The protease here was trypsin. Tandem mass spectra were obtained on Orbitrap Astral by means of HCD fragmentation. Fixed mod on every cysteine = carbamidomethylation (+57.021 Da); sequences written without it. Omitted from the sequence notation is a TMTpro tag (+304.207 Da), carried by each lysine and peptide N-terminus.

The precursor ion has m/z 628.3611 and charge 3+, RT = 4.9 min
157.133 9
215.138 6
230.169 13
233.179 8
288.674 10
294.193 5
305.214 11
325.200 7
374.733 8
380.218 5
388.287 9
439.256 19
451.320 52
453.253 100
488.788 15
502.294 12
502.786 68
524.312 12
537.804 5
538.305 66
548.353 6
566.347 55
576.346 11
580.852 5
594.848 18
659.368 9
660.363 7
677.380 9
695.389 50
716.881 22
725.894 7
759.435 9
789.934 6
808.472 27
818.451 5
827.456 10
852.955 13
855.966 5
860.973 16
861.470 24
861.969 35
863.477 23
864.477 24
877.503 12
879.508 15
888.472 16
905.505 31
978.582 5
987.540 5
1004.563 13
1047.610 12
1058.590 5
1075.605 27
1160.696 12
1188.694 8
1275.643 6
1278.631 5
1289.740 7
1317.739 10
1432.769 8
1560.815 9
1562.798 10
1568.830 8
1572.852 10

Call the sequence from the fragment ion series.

The precursor ion (m/z 628.3611, charge 3+) has a neutral mass of 1882.061 Da.

The y ladder begins at 19.018 (water plus a proton) and is read from the C-terminus:
y1 451.320: +432.302 = K(+304.21)
y2 566.347: +115.027 = D
y3 695.389: +129.042 = E
y4 808.472: +113.083 = L/I
y5 879.508: +71.036 = A
y6 978.582: +99.074 = V
Subtract the last y ion from the whole peptide (MH+): 904.49 = an unassigned stretch

b series, N-terminal residue first, counted from a proton (1.007):
b2 576.346: +575.339 = possibly D + R, after taking off the terminal +304.21 (order not shown)
b3 677.380: +101.034 = T
b5 905.505: +228.125 = possibly D + L/I, or E + V (order not shown)
b6 1004.563: +99.058 = V
b7 1075.605: +71.042 = A
b8 1188.694: +113.089 = L/I
b9 1317.739: +129.045 = E
b10 1432.769: +115.030 = D
Between the last b ion and the whole peptide (MH+ - H2O): 432.29 = K(+304.21)

Putting the steps together: [575.339 Da]T[228.125 Da]VALEDK. This is not a full sequence. L stands for leucine or isoleucine, which have the same mass.

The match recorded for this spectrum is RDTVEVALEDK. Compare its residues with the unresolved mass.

The gap of 575.339 is (+304.21)-RD, calculated 575.335.
The gap of 228.125 is VE, calculated 228.111.
The whole peptide comes to 1882.066 Da, against 1882.061 measured.

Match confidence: 0.99
Ions assigned:
288.674 b2 2+
305.214 tag ion
380.218 b4-NH3 2+
451.320 y1
453.253 b5 2+
502.786 b6 2+
538.305 b7 2+
548.353 a2
566.347 y2
576.346 b2
594.848 b8 2+
659.368 b9 2+
660.363 b3-NH3
677.380 b3
695.389 y3
716.881 b10 2+
759.435 b4-NH3
808.472 y4
877.503 a5
879.508 y5
888.472 b5-NH3
905.505 b5
978.582 y6
987.540 b6-NH3
1004.563 b6
1047.610 a7
1058.590 b7-NH3
1075.605 b7
1160.696 a8
1188.694 b8
1289.740 y9-H2O
1317.739 b9
1432.769 b10